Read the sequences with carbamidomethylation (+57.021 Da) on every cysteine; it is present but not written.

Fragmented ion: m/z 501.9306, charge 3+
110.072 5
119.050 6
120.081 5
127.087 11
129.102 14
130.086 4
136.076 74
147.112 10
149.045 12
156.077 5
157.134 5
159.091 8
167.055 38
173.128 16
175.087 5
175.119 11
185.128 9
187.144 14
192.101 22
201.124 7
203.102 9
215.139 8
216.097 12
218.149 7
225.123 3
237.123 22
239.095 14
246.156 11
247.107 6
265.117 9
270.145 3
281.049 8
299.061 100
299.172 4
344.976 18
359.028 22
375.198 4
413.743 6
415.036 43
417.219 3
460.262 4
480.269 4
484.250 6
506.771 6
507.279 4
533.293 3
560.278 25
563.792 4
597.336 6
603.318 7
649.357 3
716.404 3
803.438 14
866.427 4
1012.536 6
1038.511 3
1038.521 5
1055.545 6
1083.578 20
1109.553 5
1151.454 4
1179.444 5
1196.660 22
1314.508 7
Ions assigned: no ion series assigned
Best candidate: no confident match

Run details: Species sampled: Pseudomonas aeruginosa BWHPSA046. Sample details: strain: PAO1; material: total cell lysate; extract: streptavidin enrichment of desthiobiotin-clicked proteins. The proteins were cleaved with trypsin. MS used: Q Exactive Plus. Multiply charged fragments may be listed at their singly charged m/z, since the data were charge-deconvoluted.